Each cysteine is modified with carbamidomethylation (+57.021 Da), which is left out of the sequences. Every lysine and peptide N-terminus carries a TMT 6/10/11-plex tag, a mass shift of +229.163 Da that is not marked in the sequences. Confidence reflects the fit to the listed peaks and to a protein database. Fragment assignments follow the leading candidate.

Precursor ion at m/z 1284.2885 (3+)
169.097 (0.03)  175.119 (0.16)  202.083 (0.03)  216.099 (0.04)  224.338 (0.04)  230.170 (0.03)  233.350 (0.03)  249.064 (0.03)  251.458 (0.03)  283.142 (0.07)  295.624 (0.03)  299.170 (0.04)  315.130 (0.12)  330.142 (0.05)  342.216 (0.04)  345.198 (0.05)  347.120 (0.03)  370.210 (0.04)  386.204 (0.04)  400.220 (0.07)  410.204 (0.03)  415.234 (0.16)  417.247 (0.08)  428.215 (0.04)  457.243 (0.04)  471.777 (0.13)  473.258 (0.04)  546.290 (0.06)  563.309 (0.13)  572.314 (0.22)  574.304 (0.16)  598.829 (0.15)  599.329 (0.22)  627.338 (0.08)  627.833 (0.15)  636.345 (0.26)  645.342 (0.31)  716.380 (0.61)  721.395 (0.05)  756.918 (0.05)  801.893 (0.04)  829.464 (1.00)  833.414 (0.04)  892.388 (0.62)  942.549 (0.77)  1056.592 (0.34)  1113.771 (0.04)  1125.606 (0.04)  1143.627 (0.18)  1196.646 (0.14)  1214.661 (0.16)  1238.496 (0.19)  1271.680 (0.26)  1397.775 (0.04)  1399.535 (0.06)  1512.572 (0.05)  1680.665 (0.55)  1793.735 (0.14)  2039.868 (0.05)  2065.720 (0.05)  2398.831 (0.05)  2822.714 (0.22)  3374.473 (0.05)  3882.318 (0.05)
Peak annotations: b6 = 829.464 | b7 = 942.549 | y7 = 892.388 | b5 = 716.380 | y15 = 1680.665 | b8 = 1056.592 | b4 = 645.342 | b11 = 1271.680 | y11 = 1238.496 | b9 = 1143.627 | b10 = 1214.661 | b3 = 574.304 | y1 = 175.119 | y16 = 1793.735 | b10-H2O = 1196.646 | internal GAAD = 315.130 | y3 = 417.247 | b4-H2O = 627.338 | internal PAN = 283.142 | y3-NH3 = 400.220 | y4 = 546.290 | y13 = 1512.572 | y18 = 2039.868 | b1 = 345.198 | internal NSAG = 330.142 | b2 = 473.258 | internal LNSA = 386.204 | b9-H2O = 1125.606 | internal AGLG = 299.170 | internal SAG = 216.099 | internal PA = 169.097 | internal NS = 202.083 | internal GSSD = 347.120 | tag ion = 230.170
Plausible peptides:
1. DQTAALLNSAGLGAADLFVLPANCGSSDGCEELER 99%
Modifications: only the fixed ones
Chemical formula: C158[13C]4H261N44[15N]O59S2
Calculated monoisotopic mass: 3849.8352 Da
Error: +2.2 ppm
Matched intensity: 72%
Backbone bonds with an ion: 20 of 34
Source protein: Immunity-related GTPase family Q protein (IRGQ, Q8WZA9)
Residues: 129-163
Organism: Homo sapiens

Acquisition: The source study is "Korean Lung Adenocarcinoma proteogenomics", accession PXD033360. The sample material stems from Homo sapiens. Conditions of this sample: material: lung tissue; clinical group: never-smoker lung adenocarcinoma without EGFR or ALK alteration; extract: tryptic peptides, high-pH reversed-phase fraction, global proteome; fraction: 17. The protease here was trypsin. Fragmentation by HCD; spectra measured on Q Exactive.